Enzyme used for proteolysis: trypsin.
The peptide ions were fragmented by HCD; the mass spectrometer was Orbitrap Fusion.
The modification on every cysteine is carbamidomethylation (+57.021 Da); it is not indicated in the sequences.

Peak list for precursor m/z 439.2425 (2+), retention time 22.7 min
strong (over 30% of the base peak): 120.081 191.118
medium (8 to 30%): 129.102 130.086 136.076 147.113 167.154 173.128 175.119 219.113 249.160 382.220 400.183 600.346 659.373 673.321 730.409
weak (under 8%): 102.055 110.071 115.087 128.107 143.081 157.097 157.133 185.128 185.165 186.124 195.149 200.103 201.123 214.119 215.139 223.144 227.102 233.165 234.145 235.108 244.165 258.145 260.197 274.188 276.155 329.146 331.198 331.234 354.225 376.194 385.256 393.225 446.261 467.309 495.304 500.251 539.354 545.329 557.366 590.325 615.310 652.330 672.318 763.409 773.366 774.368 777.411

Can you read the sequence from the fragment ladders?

Precursor neutral mass is 876.470 Da (m/z 439.2425, charge state 2+).

Starting from water plus a proton (19.018), the y series reads from the C-terminus:
y1 147.113: +128.095 = K
y2 260.197: +113.084 = L/I
y3 331.234: +71.037 = A
y4 446.261: +115.027 = D
y5 545.329: +99.068 = V
y6 659.373: +114.044 = N
y7 730.409: +71.036 = A
Gap from the last y ion to MH+: 147.07 = F

Result: FANVDAIK, 876.471 Da (calculated). Note that the steps do not separate L from I.

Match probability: 99%
Assignments:
120.081 → imm(F)
191.118 → a2
147.113 → y1
659.373 → y6
129.102 → y1-H2O
219.113 → b2
730.409 → y7
130.086 → y1-NH3
400.183 → ANVD internal
331.234 → y3
446.261 → y4
260.197 → y2
545.329 → y5
329.146 → NVD internal